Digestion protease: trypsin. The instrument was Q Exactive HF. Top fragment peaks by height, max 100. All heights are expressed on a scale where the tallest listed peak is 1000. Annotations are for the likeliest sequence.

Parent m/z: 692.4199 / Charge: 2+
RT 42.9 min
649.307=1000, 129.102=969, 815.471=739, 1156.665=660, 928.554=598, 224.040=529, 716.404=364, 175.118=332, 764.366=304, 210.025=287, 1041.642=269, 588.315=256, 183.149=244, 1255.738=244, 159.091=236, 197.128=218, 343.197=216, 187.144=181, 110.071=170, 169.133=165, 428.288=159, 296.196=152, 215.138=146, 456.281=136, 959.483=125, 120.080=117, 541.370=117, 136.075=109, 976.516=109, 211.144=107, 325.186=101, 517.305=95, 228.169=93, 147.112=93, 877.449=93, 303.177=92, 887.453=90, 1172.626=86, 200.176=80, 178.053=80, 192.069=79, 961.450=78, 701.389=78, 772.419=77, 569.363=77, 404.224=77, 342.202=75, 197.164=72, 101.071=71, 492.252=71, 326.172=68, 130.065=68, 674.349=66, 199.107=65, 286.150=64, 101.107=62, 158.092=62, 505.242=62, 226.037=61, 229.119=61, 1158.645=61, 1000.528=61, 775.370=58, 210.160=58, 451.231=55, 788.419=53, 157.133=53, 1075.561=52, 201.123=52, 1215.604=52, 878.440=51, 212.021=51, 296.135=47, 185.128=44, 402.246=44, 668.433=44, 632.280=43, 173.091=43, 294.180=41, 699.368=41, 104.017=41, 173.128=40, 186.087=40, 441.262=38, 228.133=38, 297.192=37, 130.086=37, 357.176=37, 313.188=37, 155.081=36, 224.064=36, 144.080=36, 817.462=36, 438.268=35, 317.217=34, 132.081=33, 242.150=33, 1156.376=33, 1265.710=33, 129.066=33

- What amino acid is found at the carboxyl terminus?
  It is arginine (R).

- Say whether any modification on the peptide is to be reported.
  No.

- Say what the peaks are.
  y1 (175.12), y3 (303.18), y4 (404.22), y5 (517.31), y7 (716.40), y8 (815.47), y9 (928.55), y10 (1041.64), y11 (1156.67), y12 (1255.74), b2 (228.17), b3 (343.20), b4 (456.28), b5 (569.36), b6 (668.43), y1-NH3 (158.09), y3-NH3 (286.15), b2-H2O (210.16), b2-NH3 (211.14), b3-H2O (325.19), b3-NH3 (326.17), b4-H2O (438.27), a1 (101.11), a2 (200.18), a4 (428.29), a5 (541.37), internal QAL (313.19), internal DII (342.20), imm(Q) (101.07)

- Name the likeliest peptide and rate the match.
  KVDIIVQALTGAR (firm)

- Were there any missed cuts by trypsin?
  It contains 1, located after K1.

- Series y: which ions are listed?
  y1, y3, y4, y5, y7, y8, y9, y10, y11 and y12.

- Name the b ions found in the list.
  b2, b3, b4, b5 and b6.

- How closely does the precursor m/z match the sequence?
  Calculation gives m/z 692.4196, hence an error of +0.5 ppm.